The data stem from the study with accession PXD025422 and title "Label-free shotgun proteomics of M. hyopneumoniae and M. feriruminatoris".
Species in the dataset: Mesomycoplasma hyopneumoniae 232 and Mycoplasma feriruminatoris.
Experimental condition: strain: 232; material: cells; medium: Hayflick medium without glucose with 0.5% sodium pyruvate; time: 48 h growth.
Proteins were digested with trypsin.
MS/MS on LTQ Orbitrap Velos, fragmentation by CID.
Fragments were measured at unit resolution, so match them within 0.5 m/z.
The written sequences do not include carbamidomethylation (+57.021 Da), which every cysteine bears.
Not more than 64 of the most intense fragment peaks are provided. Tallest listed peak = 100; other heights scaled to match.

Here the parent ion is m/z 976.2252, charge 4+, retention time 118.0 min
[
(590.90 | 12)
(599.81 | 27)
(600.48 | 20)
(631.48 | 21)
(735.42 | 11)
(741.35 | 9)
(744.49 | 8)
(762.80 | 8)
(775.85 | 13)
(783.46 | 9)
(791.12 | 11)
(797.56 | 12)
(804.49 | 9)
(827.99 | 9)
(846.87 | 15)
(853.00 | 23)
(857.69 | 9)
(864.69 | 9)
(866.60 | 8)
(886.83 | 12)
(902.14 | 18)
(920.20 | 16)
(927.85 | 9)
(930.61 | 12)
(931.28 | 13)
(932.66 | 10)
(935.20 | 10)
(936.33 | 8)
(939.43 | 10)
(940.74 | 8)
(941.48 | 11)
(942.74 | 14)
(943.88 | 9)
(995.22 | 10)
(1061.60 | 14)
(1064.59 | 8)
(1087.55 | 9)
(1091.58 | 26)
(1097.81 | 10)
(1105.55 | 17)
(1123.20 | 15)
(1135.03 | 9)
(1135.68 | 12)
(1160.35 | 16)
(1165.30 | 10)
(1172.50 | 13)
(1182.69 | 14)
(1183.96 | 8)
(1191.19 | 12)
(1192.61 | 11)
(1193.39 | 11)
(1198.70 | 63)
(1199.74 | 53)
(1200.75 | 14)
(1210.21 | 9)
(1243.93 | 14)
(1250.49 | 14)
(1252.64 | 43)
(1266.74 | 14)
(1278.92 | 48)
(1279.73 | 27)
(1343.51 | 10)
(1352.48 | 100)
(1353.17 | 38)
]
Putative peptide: DTLAGHLEMMGIETVKPSPNFDDGFPDELINELQK picked at isotope +1 (prob. 80%); or DTLAGHLEMMGIETVKPSPN(+0.98)FDDGFPDELINELQK (prob. 5%)
The 1 Da shift has two readings: isotope or deamidation.
What each peak is (top candidate):
1352.48 → b25^2+
1198.70 → y10
1199.74 → y10 M+1
1278.92 → b24^2+
631.48 → y5
1061.60 → b20^2+
1192.61 → b22^2+ or y21-18^2+
1135.03 → b21^2+
857.69 → y7
744.49 → y6